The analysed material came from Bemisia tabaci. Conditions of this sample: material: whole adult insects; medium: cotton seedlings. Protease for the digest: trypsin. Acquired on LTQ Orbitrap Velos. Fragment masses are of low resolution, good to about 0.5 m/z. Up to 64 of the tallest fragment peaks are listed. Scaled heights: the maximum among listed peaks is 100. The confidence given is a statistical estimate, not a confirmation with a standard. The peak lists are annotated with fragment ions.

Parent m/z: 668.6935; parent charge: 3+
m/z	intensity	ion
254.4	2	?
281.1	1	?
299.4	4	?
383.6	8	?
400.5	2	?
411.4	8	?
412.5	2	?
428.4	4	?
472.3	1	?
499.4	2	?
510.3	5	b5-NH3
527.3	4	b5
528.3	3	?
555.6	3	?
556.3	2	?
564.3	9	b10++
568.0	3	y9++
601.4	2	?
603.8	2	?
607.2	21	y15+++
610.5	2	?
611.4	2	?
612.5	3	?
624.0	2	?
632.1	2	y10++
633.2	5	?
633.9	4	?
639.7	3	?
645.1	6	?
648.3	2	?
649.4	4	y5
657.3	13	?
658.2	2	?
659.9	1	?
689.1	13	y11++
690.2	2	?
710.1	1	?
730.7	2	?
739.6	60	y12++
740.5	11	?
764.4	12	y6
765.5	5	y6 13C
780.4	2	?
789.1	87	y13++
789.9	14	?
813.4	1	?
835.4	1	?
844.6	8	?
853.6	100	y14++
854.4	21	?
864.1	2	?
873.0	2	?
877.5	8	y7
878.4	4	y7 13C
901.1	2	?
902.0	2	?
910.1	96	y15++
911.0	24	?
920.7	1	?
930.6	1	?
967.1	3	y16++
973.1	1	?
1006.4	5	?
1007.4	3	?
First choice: ANLEVTNQKEIDEFLLK (99%)
PTMs: none | Matched intensity: 69% | Backbone bonds with an ion: 11 of 16 | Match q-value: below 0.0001 | Stretches of unproven order: K9-E10, E13-K17